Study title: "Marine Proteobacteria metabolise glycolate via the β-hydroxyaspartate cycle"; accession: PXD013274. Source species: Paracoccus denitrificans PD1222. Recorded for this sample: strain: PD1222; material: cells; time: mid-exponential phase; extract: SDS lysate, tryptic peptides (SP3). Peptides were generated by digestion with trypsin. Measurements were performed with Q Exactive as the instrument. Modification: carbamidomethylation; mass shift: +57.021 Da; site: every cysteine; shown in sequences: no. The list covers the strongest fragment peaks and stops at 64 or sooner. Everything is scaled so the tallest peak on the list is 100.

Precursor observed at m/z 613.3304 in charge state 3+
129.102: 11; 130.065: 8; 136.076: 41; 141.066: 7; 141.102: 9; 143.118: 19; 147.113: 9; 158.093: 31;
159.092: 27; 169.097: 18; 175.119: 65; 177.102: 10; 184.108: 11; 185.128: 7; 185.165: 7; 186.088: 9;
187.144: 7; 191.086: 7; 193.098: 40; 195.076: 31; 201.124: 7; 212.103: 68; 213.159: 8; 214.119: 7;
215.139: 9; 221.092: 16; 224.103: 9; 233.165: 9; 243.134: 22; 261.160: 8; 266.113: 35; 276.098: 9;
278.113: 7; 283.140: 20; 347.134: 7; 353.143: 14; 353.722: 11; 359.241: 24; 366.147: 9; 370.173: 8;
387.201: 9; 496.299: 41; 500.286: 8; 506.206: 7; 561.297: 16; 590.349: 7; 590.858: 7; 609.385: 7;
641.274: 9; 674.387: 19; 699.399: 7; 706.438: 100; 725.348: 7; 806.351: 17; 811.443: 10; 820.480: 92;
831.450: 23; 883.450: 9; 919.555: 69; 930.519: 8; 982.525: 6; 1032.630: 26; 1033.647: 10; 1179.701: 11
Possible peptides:
#1 NPASASMFIVNPLHALR - near certain
Modified residues: none; Molecular formula: C82H132N24O22S; Theoretical neutral mass: 1836.9669 Da; Matched intensity: 65%; Bonds covered: 12 of 16; Source protein: Protease HtpX homolog (htpX, A1AZW2); Measured neutral mass: 1836.969 Da
Fragment matches: y1+ at 175.119 | y3+ at 359.241 | y4+ at 496.299 | y5+ at 609.385 | y6+ at 706.438 | y6++ at 353.722 | y7+ at 820.480 | y8+ at 919.555 | y9+ at 1032.630 | y10+ at 1179.701 | y10++ at 590.349 | b2+ at 212.103 | b3+ at 283.140 | b4+ at 370.173 | b8+ at 806.351 | y1-NH3+ at 158.093 | b2-NH3+ at 195.076 | b3-NH3+ at 266.113 | b4-NH3+ at 353.143 | b7-H2O+ at 641.274 | a2+ at 184.108 | int PA-CO at 141.102 | int PA at 169.097 | int AL at 185.128 | int IV-CO at 185.165 | int IV at 213.159 | int VN at 214.119 | int FI-CO at 233.165 | int FI at 261.160 | int SMF at 366.147